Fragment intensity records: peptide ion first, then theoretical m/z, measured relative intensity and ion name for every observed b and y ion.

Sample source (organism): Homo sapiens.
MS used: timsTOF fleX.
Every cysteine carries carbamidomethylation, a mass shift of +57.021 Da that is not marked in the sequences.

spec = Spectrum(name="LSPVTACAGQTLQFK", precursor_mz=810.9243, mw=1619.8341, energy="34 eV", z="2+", peaks={397.245: (87, "b4"), 535.324: (93, "y4"), 764.430: (27, "y6"), 892.489: (81, "y8"), 1052.519: (98, "y9"), 1123.557: (13, "y10"), 1224.604: (100, "y11"), 1327.667: (79, "b13"), 1420.725: (33, "y13")})

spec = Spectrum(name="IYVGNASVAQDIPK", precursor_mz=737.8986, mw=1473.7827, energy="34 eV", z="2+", peaks={357.250: (46, "y3"), 472.277: (57, "y4"), 547.287: (35, "b5"), 600.335: (100, "y5"), 671.372: (55, "y6"), 770.441: (27, "y7"), 804.425: (19, "b8"), 857.473: (39, "y8"), 928.510: (45, "y9"), 1003.521: (39, "b10"), 1042.553: (26, "y10"), 1099.574: (47, "y11"), 1198.643: (51, "y12")})

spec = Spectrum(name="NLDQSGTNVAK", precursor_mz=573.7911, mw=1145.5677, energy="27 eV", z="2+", peaks={228.134: (42, "b2"), 317.218: (29, "y3"), 343.161: (53, "b3"), 431.261: (35, "y4"), 471.220: (36, "b4"), 532.309: (32, "y5"), 558.252: (52, "b5"), 589.330: (33, "y6"), 676.362: (80, "y7"), 716.321: (43, "b7"), 804.421: (34, "y8"), 830.364: (19, "b8"), 919.448: (100, "y9"), 929.432: (62, "b9"), 1000.469: (23, "b10"), 1032.532: (31, "y10")})

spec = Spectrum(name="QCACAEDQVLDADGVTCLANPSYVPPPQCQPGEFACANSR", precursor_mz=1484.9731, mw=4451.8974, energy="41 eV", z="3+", peaks={678.299: (49, "y6"), 825.367: (22, "y7"), 908.399: (100, "y16^2+"), 957.933: (67, "y17^2+"), 1131.507: (50, "y20^2+"), 1188.528: (78, "y21^2+"), 1361.546: (22, "b12")})

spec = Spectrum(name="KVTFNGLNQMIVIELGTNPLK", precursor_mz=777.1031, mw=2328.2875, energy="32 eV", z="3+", peaks={329.218: (37, "b3"), 471.293: (31, "y4"), 572.340: (38, "y5"), 623.834: (14, "b11^2+"), 629.362: (100, "y6"), 647.351: (6, "b6"), 742.446: (70, "y7"), 760.435: (21, "b7"), 870.490: (6, "y16^2+"), 871.488: (27, "y8"), 927.511: (40, "y17^2+"), 984.572: (28, "y9"), 1035.556: (31, "b19^2+"), 1083.641: (53, "y10"), 1196.725: (15, "y11")})

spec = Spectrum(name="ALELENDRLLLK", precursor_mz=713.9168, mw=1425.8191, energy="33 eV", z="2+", peaks={260.197: (90, "y2"), 314.171: (44, "b3"), 642.466: (100, "y5"), 785.368: (42, "b7"), 871.536: (16, "y7"), 941.469: (48, "b8"), 1000.579: (48, "y8"), 1113.663: (26, "y9"), 1167.637: (51, "b10"), 1242.705: (41, "y10"), 1280.721: (44, "b11")})

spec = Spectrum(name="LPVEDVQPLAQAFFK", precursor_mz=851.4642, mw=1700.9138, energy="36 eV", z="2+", peaks={439.255: (100, "b4"), 512.287: (59, "y4"), 781.409: (51, "b7"), 878.462: (65, "b8"), 921.519: (59, "y8"), 1148.646: (46, "y10")})

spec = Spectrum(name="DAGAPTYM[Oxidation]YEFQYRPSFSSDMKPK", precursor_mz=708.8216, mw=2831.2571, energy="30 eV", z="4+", peaks={244.093: (46, "b3"), 315.130: (64, "b4"), 503.301: (53, "y4"), 513.230: (7, "b6"), 618.328: (14, "y5"), 640.327: (53, "y11^2+"), 676.294: (9, "b7"), 705.360: (48, "y6"), 721.858: (34, "y12^2+"), 785.888: (30, "y13^2+"), 792.392: (28, "y7"), 823.329: (10, "b8"), 859.422: (100, "y14^2+"), 923.943: (75, "y15^2+"), 986.392: (35, "b9"), 1005.475: (32, "y16^2+"), 1078.993: (48, "y17^2+"), 1160.524: (55, "y18^2+"), 1211.048: (14, "y19^2+"), 1231.009: (16, "b21^2+")})

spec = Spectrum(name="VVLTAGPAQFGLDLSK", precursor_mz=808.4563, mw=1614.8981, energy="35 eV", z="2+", peaks={312.228: (42, "b3"), 413.276: (48, "b4"), 462.256: (58, "y4"), 484.313: (50, "b5"), 541.334: (38, "b6"), 575.340: (45, "y5"), 632.361: (100, "y6"), 709.424: (18, "b8"), 779.430: (41, "y7"), 837.483: (41, "b9"), 907.488: (36, "y8"), 978.525: (38, "y9"), 984.551: (59, "b10"), 1075.578: (44, "y10"), 1132.600: (83, "y11"), 1203.637: (42, "y12"), 1304.684: (8, "y13"), 1417.769: (39, "y14")})